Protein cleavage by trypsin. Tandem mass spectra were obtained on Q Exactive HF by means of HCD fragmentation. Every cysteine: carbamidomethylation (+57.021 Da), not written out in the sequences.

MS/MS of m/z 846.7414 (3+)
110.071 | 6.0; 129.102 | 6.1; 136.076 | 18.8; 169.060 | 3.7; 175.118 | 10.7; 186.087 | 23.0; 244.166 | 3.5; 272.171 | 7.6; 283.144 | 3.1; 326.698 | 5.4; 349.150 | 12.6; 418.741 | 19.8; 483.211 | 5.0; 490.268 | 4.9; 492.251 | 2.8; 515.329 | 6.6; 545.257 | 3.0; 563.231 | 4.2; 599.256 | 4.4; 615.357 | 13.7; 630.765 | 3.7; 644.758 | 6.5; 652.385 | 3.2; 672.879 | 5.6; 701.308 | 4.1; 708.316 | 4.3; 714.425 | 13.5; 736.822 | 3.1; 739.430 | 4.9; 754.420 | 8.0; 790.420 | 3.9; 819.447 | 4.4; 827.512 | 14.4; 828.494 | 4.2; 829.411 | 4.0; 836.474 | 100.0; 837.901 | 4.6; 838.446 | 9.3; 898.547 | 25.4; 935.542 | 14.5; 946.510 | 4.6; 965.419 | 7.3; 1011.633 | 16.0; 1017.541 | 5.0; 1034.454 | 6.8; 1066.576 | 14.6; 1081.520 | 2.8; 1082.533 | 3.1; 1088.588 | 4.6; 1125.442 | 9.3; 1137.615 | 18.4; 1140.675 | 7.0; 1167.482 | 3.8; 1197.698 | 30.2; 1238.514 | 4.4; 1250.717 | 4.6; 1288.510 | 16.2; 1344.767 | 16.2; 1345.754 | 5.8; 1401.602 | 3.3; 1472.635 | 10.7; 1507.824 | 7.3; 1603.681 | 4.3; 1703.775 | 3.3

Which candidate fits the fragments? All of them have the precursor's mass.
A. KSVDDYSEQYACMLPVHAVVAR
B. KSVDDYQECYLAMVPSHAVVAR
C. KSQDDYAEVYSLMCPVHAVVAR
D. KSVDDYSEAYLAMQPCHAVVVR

Which one? B, KSVDDYQECYLAMVPSHAVVAR. Matched b and y ions: 6 for A, 24 for B, 4 for C and 3 for D.

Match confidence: 99%
Peak annotations:
110.071 imm. H
136.076 imm. Y
175.118 y1
326.698 y6(2+)
418.741 y8(2+)
483.211 b8(2+)
515.329 y5
545.257 b5
563.231 b9(2+)
644.758 b10(2+)
652.385 y6
701.308 b11(2+)
708.316 b6
736.822 b12(2+)
739.430 y7
819.447 y8-NH3
836.474 y8
935.542 y9
965.419 b8
1066.576 y10
1125.442 b9
1137.615 y11
1250.717 y12
1288.510 b10
1401.602 b11
1472.635 b12
1603.681 b13